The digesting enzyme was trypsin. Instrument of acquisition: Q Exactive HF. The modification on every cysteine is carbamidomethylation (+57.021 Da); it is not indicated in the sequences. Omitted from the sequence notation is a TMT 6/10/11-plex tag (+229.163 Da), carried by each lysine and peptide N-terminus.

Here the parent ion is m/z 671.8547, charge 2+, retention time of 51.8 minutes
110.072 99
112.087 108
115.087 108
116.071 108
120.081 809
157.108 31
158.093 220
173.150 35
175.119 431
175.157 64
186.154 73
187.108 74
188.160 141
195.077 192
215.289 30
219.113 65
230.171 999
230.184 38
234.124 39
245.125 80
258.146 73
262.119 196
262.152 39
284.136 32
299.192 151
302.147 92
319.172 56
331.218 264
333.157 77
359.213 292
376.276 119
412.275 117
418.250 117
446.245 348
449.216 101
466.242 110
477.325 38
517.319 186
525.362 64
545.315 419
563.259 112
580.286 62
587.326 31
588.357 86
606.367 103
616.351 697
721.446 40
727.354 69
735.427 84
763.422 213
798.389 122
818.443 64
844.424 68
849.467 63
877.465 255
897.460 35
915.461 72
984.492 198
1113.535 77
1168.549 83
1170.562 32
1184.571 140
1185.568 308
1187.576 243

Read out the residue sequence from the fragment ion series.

The precursor, m/z 671.8547 with charge state 2+, has neutral mass 1341.695 Da.

y ions: C-terminus first, starting mass water plus a proton (19.018):
y1 175.119: +156.101 = R
y2 262.152: +87.033 = S
y3 319.172: +57.020 = G
y4 466.242: +147.070 = F
y5 580.286: +114.044 = N
y6 727.354: +147.068 = F
y7 798.389: +71.035 = A
y8 897.460: +99.071 = V
y9 984.492: +87.032 = S
Last y ion to whole peptide (MH+): 358.21 = E with the terminal +229.16

In the b series, reading runs from the N-terminus and begins at a proton (1.007):
b1 359.213: +358.206 = E with the terminal +229.16
b2 446.245: +87.032 = S
b3 545.315: +99.070 = V
b4 616.351: +71.036 = A
b5 763.422: +147.071 = F
b6 877.465: +114.043 = N

With a calculated mass of 1341.688 Da, ESVAFNFGSR is the matched peptide.

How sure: 0.99
What each peak is: cleaved tag 230.171, imm. F 120.081, b4 616.351, y1 175.119, b3 545.315, b2 446.245, b1 359.213, a1 331.218, b6 877.465, y1-NH3 158.093, b5 763.422, y9 984.492, int FN 262.119, a3 517.319, y7 798.389, a2 418.250, y5-NH3 563.259, y4 466.242, imm. R-NH3 112.087, y4-NH3 449.216, y3-NH3 302.147, a4 588.357, a5 735.427, y2-NH3 245.125, int AFN 333.157, int SV 187.108, int SVA 258.146, y6 727.354, int AF 219.113, a6 849.467, y5 580.286, y3 319.172, int FN-CO 234.124, y2 262.152, y8 897.460, y1-H2O 157.108